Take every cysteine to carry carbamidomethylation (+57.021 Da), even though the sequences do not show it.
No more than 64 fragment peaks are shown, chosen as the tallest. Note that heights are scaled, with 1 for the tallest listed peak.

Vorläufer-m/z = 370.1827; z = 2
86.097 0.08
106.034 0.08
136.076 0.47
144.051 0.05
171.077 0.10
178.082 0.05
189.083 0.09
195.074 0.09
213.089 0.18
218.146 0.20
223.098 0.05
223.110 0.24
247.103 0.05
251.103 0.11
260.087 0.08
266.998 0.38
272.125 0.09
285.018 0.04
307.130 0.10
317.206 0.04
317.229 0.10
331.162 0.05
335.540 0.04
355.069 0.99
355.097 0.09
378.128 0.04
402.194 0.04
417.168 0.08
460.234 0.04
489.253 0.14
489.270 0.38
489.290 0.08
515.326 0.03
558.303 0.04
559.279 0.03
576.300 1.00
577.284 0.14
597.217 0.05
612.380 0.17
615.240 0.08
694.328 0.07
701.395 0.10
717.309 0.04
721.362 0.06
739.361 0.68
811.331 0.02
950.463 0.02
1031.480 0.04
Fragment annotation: 136.08: imm. Y, 218.15: y2, 223.11: a2, 251.10: b2, 260.09: internal SGD, 272.13: internal GDV, 489.27: y5, 559.28: y6-NH3, 576.30: y6, 739.36: prec
Peptide candidates:
1. YSGDVAK: moderate

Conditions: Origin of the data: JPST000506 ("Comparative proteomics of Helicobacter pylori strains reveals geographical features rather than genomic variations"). Recorded for this sample: organism: Helicobacter pylori. Proteolytic enzyme: trypsin.